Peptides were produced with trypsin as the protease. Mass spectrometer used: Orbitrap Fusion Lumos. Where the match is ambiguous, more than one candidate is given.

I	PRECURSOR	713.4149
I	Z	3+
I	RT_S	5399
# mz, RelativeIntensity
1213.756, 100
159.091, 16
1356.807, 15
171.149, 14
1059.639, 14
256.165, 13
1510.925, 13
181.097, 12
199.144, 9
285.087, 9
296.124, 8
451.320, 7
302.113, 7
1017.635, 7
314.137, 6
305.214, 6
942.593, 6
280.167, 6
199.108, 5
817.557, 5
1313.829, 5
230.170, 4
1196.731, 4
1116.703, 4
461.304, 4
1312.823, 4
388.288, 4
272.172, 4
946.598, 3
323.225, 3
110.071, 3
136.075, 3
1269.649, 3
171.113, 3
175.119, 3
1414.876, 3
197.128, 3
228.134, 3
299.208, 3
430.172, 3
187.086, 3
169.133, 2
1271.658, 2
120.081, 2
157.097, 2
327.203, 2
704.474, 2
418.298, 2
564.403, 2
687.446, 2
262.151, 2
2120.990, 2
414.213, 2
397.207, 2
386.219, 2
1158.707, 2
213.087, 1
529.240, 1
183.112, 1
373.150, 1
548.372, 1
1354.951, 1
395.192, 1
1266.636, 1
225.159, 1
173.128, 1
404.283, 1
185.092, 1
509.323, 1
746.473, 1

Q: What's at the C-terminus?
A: R, that is, arginine.

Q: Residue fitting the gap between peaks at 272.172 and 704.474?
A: Subtraction gives 432.302, which matches the residue mass of lysine (K) with a TMTpro tag (432.302).

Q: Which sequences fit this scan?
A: VVGAWDPTVPVAEIK[+304.2071]PR
Probability correct: 99%

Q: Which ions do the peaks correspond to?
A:
m/z 157.097: internal VG
m/z 159.091: imm W
m/z 169.133: internal VP-CO
m/z 171.113: internal VA
m/z 171.149: a2+
m/z 175.119: y1+
m/z 181.097: internal PT-H2O
m/z 185.092: internal DP-CO
m/z 197.128: internal VP
m/z 199.108: internal PT
m/z 199.144: b2+
m/z 213.087: internal DP
m/z 228.134: internal VGA
m/z 256.165: b3+
m/z 272.172: y2+
m/z 296.124: internal DPT-H2O
m/z 299.208: a4+
m/z 302.113: internal WD
m/z 305.214: whole tag
m/z 314.137: internal DPT
m/z 327.203: b4+
m/z 373.150: internal AWD
m/z 397.207: internal PVAE
m/z 414.213: internal VGAW
m/z 430.172: internal GAWD
m/z 509.323: y6++
m/z 687.446: y3-NH3+
m/z 704.474: y3+
m/z 746.473: internal AEIK[+304.2071]
m/z 817.557: y4+
m/z 942.593: internal PVAEIK[+304.2071]
m/z 946.598: y5+
m/z 1017.635: y6+
m/z 1116.703: y7+
m/z 1196.731: y8-NH3+
m/z 1213.756: y8+
m/z 1312.823: y9+
m/z 1313.829: y9+ M+1
m/z 1510.925: y11+

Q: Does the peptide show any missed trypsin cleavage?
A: None were missed.